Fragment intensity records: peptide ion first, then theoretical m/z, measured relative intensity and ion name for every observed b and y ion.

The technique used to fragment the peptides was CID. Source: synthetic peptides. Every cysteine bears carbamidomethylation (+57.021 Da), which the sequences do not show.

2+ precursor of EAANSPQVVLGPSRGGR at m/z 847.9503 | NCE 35
289.162 / 0.04 y3
473.199 / 0.02 b5
611.854 / 0.38 y12^2+
629.348 / 0.04 y6
655.370 / 0.18 y13^2+
686.369 / 0.13 y7
703.873 / 0.07 b14^2+
712.392 / 0.09 y14^2+
747.910 / 0.11 y15^2+
783.429 / 1.00 y16^2+
797.379 / 0.04 b8
799.453 / 0.09 y8
896.447 / 0.02 b9
898.522 / 0.07 y9
997.590 / 0.02 y10
1066.553 / 0.04 b11
1222.702 / 0.07 y12
1406.739 / 0.09 b14
1520.782 / 0.09 b16

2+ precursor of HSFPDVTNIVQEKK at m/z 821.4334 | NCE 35
275.208 / 0.07 y2
372.167 / 0.30 b3
404.250 / 0.07 y3
506.248 / 0.05 b9^2+
532.309 / 0.09 y4
584.246 / 0.20 b5
587.327 / 0.02 y10^2+
619.812 / 0.05 b11^2+
631.377 / 0.11 y5
635.854 / 0.23 y11^2+
683.315 / 0.07 b6
684.333 / 0.05 b12^2+
709.388 / 0.55 y12^2+
744.461 / 0.09 y6
748.381 / 0.09 b13^2+
752.904 / 0.36 y13^2+
784.362 / 0.18 b7
858.504 / 0.05 y7
898.405 / 0.02 b8
959.552 / 0.16 y8
1011.489 / 0.11 b9
1058.620 / 0.30 y9
1110.558 / 0.16 b10
1173.647 / 0.05 y10
1238.616 / 0.09 b11
1270.700 / 1.00 y11
1367.659 / 0.16 b12
1417.769 / 0.43 y12
1495.754 / 0.09 b13
1504.801 / 0.05 y13

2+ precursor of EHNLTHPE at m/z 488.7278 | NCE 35
245.113 / 1.00 y2
267.109 / 0.29 b2
424.206 / 0.29 y7^2+
483.220 / 0.14 y4
596.304 / 0.29 y5
710.347 / 0.86 y6
732.342 / 0.29 b6

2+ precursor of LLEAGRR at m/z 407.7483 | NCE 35
175.119 / 0.69 y1
227.175 / 0.76 b2
230.143 / 0.87 y4^2+
294.664 / 1.00 y5^2+
320.692 / 0.04 b6^2+
331.220 / 0.04 y2
351.206 / 0.92 y6^2+
356.218 / 0.19 b3
388.242 / 0.23 y3
427.255 / 0.07 b4
459.279 / 0.39 y4
484.277 / 0.17 b5
588.321 / 0.80 y5
640.378 / 0.55 b6
701.405 / 0.10 y6

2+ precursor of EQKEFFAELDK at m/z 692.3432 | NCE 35
258.108 / 0.06 b2
262.140 / 0.14 y2
288.155 / 0.02 y5^2+
375.224 / 0.25 y3
386.203 / 0.03 b3
405.195 / 0.04 b6^2+
499.745 / 0.01 y8^2+
504.266 / 0.22 y4
505.235 / 0.04 b8^2+
515.246 / 0.11 b4
561.777 / 0.03 b9^2+
563.793 / 0.74 y9^2+
575.304 / 0.42 y5
619.290 / 0.79 b10^2+
627.822 / 0.61 y10^2+
662.314 / 0.03 b5
722.372 / 0.57 y6
809.383 / 0.06 b6
869.440 / 0.94 y7
880.420 / 0.06 b7
998.483 / 1.00 y8
1009.463 / 0.09 b8
1122.547 / 0.10 b9
1126.578 / 0.44 y9
1237.573 / 0.33 b10
1254.636 / 0.02 y10

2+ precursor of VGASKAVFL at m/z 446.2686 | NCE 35
132.102 / 0.17 y1
157.097 / 0.16 b2
228.134 / 0.08 b3
279.170 / 0.87 y2
307.187 / 0.01 b7^2+
315.166 / 0.07 b4
368.224 / 0.06 y7^2+
378.239 / 0.03 y3
380.721 / 0.38 b8^2+
396.734 / 0.02 y8^2+
514.298 / 0.08 b6
577.371 / 0.10 y5
613.367 / 1.00 b7
664.403 / 0.28 y6
735.440 / 0.45 y7
760.435 / 0.97 b8
792.461 / 0.45 y8

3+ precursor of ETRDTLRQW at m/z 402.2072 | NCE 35
205.097 / 0.24 y1
245.132 / 0.04 y3^2+
302.140 / 0.11 b5^2+
333.156 / 0.11 y2
352.198 / 0.02 y5^2+
358.682 / 0.02 b6^2+
387.199 / 0.05 b3
436.733 / 0.02 b7^2+
487.762 / 0.02 y7^2+
489.257 / 1.00 y3
500.762 / 0.13 b8^2+
538.286 / 0.03 y8^2+
602.341 / 0.16 y4
603.273 / 0.06 b5